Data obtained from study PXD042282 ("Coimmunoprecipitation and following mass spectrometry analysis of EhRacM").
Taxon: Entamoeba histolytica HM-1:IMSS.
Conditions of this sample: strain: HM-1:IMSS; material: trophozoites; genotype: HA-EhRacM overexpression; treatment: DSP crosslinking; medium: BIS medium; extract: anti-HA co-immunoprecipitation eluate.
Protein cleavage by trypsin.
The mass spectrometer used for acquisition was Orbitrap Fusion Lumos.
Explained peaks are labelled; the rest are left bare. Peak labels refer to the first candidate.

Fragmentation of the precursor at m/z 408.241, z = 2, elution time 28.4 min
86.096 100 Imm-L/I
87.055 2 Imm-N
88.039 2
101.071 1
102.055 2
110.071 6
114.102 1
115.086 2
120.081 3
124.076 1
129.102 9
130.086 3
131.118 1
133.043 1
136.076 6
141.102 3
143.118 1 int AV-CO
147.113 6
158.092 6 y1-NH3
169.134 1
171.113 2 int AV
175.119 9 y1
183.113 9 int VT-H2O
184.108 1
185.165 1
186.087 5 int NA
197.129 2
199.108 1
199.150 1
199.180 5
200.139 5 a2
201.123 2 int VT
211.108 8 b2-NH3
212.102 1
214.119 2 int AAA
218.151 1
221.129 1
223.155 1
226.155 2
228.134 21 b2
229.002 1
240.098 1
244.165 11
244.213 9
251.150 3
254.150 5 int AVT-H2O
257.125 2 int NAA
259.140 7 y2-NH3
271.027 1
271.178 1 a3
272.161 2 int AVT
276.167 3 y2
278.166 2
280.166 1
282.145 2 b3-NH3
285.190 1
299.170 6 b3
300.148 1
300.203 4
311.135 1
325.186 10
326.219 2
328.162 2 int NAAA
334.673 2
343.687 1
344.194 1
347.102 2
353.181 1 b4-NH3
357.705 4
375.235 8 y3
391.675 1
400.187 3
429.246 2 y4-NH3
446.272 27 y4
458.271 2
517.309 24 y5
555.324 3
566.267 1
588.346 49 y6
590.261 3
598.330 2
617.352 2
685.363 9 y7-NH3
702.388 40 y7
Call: INAAAVTR (0.99)
Modified residues: none; Chemical formula: C34H62N12O11; Calculated mass: 814.4661 Da; Order taken from the database: none